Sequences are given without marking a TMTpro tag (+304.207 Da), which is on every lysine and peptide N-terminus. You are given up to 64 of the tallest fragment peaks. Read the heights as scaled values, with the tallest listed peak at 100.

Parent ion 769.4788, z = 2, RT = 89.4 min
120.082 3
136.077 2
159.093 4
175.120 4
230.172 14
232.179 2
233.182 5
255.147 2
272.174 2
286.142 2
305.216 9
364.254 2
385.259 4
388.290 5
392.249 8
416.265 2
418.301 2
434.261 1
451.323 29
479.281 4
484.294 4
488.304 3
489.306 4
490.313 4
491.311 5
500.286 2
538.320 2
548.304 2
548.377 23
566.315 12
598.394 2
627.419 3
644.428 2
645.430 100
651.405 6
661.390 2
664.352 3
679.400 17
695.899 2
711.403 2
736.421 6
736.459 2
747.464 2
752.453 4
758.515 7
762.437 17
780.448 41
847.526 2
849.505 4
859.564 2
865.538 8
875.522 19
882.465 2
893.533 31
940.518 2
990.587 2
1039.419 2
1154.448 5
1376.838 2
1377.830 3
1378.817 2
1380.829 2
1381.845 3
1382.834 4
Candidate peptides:
  SSSLTLPPK: 99%
Modifications: only the fixed ones; Theoretical neutral mass: 1536.9372 Da; Explained intensity: 73%; Bonds covered: 8 of 8; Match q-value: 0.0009; Residues whose order the peaks leave open: none
Explained peaks: tag ion (305.216), a1 (364.254), b1 (392.249), y1 (451.323), b2 (479.281), a3 (538.320), b3-18 (548.304), y2 (548.377), b3 (566.315), y3-18 (627.419), y3 (645.430), a4 (651.405), b4-18 (661.390), b4 (679.400), a5 (752.453), y4 (758.515), b5-18 (762.437), b5 (780.448), y5 (859.564), a6 (865.538), b6-18 (875.522), b6 (893.533), b7 (990.587)

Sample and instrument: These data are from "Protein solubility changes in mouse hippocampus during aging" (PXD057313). Taxonomy: Mus musculus. Conditions of this sample: run type: fraction series; material: hippocampus; fraction: 8. The protein sample was treated with trypsin for digestion. Instrument used: Orbitrap Exploris 480. Fragmentation used: HCD.